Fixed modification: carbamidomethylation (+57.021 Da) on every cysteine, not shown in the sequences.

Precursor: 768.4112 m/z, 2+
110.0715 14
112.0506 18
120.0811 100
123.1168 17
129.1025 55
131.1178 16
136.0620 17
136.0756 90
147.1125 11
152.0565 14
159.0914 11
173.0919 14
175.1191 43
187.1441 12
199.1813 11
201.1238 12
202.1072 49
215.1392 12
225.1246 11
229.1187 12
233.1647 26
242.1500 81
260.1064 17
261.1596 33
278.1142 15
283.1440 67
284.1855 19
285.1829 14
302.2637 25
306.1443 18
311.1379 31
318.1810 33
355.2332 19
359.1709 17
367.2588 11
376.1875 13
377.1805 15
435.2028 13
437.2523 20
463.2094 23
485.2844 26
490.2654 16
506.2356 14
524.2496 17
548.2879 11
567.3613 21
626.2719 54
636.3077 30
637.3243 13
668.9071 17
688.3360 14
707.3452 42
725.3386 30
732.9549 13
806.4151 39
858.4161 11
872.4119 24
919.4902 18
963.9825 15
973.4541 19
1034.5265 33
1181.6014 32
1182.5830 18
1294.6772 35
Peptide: LQLFDLVAGGAFER, almost certain
Modified residues: none
Formula: C71H110N18O20
Mass error: -4.2 ppm
Explained intensity: 31%
Source protein: Uncharacterized protein (Esi_0367_0007, D7FZF6)
Precursor neutral mass: 1534.808 Da
Labelled peaks:
ion	m/z
F immonium	120.0811
y1	175.1191
b2-NH3	225.1246
b2	242.1500
b3	355.2332
internal LFD	376.1875
y6	636.3077
y7	707.3452
y8	806.4151
y9	919.4902
y10	1034.5265
y11	1181.6014
y12	1294.6772

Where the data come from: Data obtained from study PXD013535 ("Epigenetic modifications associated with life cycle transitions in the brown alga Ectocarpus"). Species of origin: Ectocarpus siliculosus. Conditions of this sample: strain: Ec32; material: histones from isolated nuclei; extract: acid-extracted histones, SDS-PAGE gel band, protease digest. Peptides were generated by digestion with trypsin. The fragmentation method was HCD, and the measurements were made on Q Exactive HF-X.